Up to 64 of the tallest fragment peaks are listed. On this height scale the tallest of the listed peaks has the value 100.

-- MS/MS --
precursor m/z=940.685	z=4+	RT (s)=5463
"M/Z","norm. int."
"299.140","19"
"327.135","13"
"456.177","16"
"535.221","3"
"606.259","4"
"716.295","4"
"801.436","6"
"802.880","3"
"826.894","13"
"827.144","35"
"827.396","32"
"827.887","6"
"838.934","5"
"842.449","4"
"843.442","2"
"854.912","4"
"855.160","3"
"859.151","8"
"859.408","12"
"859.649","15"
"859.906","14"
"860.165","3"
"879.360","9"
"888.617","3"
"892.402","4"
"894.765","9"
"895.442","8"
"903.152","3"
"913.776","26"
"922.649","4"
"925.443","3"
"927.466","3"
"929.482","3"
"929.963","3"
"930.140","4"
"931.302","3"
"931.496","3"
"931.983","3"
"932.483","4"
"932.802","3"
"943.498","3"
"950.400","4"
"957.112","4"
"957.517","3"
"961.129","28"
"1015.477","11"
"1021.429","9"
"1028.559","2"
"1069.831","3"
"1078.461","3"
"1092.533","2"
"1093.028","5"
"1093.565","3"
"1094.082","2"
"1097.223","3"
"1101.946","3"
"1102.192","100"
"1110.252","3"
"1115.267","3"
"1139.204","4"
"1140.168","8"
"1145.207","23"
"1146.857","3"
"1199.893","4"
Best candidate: YYEPYYAAGPSYGGRSEGDTAYGQQVQPNTWKR
ID confidence: fairly confident, 90%
Calculated mass: 3758.7026 Da | Cleavages seen: 12 of 32 | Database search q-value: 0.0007 | Source protein: Lipoma-preferred partner homolog (Lpp, Q8BFW7) | Protein's organism: Mus musculus | Observed mass: 3758.711 Da
Matched peaks: 801.436 y6+ | 929.482 y7+ | 1028.559 y8+ | 838.934 y14++ | 894.765 y24+++ | 913.776 y25+++ | 961.129 y27+++ | 1015.477 y28+++ | 1069.831 y29+++ | 1102.192 y30+++ | 826.894 y30++++ | 1145.207 y31+++ | 859.151 y31++++ | 327.135 b2+ | 456.177 b3+ | 716.295 b5+ | 879.360 b6+ | 950.400 b7+ | 1021.429 b8+ | 1078.461 b9+ | 535.221 b4-H2O+ | 299.140 a2+ | 827.144 y30++++ iso1 | 827.396 y30++++ iso2 | 859.408 y31++++ iso1

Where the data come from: This one is from Mus musculus. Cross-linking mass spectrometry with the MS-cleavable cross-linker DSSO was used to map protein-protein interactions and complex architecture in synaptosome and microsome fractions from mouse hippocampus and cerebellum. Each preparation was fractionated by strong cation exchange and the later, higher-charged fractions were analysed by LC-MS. The sample: run type: fraction series; strain: C57BL/6; material: cerebellum; extract: synaptosome fraction; treatment: DSSO cross-linking; fraction: SCX fraction 18. Protease used: trypsin. Precursors were fragmented using CID; instrument: LTQ Orbitrap Elite.